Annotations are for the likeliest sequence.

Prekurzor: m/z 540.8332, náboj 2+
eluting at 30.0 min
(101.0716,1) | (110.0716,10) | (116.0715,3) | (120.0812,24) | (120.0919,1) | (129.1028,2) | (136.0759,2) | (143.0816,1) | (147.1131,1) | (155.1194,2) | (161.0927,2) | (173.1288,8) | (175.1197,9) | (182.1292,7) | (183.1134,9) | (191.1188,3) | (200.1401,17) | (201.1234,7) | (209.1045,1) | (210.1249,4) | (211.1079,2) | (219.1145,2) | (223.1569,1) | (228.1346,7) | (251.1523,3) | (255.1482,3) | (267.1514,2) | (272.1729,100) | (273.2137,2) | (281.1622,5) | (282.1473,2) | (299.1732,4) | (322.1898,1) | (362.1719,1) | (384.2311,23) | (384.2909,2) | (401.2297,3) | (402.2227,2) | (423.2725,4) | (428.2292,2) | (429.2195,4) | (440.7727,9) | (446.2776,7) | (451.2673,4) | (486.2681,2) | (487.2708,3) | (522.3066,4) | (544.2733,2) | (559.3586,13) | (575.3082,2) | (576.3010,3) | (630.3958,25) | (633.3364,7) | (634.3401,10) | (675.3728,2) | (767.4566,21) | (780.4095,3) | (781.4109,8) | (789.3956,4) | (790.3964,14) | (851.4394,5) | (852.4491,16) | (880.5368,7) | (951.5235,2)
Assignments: y1 +R 175.12 | y4 +GLT 446.28 | y5 +L 559.36 | y6 +A 630.40 | y7 +H 767.46 | y7++ 384.23 | y8 +L 880.54 | y8++ 440.77 | b2 +SL 201.12 | b4 +LH 451.27 | b5 +A 522.31 | b2-H2O 183.11 | a2 173.13 | a4 423.27 | internal-LHA 322.19 | Imm-H 110.07
Likeliest peptide: SLLHALGLTR
Certainty: 99%
Formula: C48H85N15O13 | Calculated monoisotopic mass: 1079.6451 Da | Precursor error: +6.2 ppm | Share of listed intensity explained: 35% | Cleavages seen: 6 of 9 | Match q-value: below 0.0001 | Protein: Dihydroxy-acid dehydratase (ilvD, Q725Q1) | Order not fixed by the main ion series: S1-L2, G7-T9
Probably co-isolated: QVAFFVDPR, charge 2, m/z 539.79; its peaks: b2 228.13 | y2 272.17 | b3 299.17 | y4 486.27 | y5 633.34 | y6 780.41 | y7 851.44

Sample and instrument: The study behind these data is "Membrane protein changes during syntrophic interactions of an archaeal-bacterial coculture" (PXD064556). Species in the dataset: Nitratidesulfovibrio vulgaris str. Hildenborough and Methanococcus maripaludis S2. Recorded for this sample: material: whole cells; medium: CCMA medium, anaerobic, 37 °C; time: stationary phase. The sample was digested using trypsin. Precursors were fragmented using HCD; instrument: Orbitrap Exploris 480.